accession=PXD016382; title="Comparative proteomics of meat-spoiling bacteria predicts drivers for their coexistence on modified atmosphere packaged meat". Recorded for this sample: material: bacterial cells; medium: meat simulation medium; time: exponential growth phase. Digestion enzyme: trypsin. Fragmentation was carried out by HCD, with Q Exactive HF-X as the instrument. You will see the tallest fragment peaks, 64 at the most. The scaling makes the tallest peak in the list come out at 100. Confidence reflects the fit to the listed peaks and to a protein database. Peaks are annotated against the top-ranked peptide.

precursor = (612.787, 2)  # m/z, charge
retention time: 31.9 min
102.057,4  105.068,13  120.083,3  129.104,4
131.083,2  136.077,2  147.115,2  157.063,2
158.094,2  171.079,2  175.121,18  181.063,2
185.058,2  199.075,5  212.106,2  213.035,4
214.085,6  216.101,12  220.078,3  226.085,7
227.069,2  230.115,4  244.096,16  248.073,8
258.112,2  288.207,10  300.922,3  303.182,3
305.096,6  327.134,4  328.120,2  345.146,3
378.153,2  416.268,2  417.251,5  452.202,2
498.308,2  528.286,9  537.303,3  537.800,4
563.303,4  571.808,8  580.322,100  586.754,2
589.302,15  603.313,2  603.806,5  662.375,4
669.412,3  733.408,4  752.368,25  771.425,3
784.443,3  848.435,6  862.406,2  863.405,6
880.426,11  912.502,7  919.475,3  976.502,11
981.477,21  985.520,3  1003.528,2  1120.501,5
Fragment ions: 175.121 y1; 288.207 y2; 417.251 y3; 589.302 y5; 752.368 y6; 880.426 y7; 981.477 y8; 244.096 b2; 345.146 b3; 158.094 y1-NH3; 863.405 y7-NH3; 226.085 b2-H2O; 227.069 b2-NH3; 327.134 b3-H2O; 328.120 b3-NH3; 216.101 a2; 102.057 E immonium; 136.077 Y immonium
Putative peptide: NETQYGDEIR, probability 99%
Modifications: none
Elemental formula: C50H77N15O21
Share of listed intensity explained: 37%
Bond coverage: 7 of 9
Protein's organism: Carnobacterium maltaromaticum